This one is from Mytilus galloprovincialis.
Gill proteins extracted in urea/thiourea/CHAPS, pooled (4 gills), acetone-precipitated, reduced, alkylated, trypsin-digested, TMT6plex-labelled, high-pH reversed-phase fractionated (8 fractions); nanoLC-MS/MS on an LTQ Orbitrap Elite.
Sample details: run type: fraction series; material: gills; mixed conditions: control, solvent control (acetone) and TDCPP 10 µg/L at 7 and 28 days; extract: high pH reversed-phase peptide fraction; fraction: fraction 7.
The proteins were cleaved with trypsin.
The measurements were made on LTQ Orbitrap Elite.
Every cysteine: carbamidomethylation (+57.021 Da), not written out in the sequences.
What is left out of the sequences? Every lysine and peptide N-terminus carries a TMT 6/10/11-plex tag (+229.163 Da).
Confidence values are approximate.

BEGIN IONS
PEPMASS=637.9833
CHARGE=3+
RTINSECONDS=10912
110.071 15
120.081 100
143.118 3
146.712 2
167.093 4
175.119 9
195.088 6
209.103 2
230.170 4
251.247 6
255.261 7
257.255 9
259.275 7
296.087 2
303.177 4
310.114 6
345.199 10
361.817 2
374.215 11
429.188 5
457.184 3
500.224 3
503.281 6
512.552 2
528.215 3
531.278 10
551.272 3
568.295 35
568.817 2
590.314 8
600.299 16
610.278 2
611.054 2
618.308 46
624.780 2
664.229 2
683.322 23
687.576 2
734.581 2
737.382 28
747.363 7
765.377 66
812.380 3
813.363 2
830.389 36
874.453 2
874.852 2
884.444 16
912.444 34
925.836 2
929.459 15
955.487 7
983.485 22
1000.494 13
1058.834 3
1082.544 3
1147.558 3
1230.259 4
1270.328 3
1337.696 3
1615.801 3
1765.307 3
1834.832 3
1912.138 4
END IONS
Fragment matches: imm H at 110.07, imm F at 120.08, int GH-CO at 167.09, y1 at 175.12, int GH at 195.09, int HA at 209.10, whole tag at 230.17, y3 at 303.18, int DGH at 310.11, b1 at 345.20, y4 at 374.22, int FDGH at 457.18, a2 at 503.28, b2 at 531.28, y6-NH3 at 551.27, y6 at 568.30, a3 at 590.31, b3-H2O at 600.30, b3 at 618.31, y7 at 683.32, a4 at 737.38, b4-H2O at 747.36, b4 at 765.38, y8-H2O at 812.38, y8-NH3 at 813.36, y8 at 830.39, b5 at 912.44, y9 at 929.46, a6 at 955.49, b6 at 983.49, y10 at 1000.49, b7 at 1082.54, y11 at 1147.56
Possible sequences:
1. DWSFFAVFDGHAGAR [almost certain]
Mods: only the fixed ones; Elemental formula: C87[13C]4H123N22[15N]O23; Explained intensity: 83%; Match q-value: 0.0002; Protein: Protein phosphatase 1B (MGAL_10B087211, A0A8B6FGQ8); Position in protein: 52-66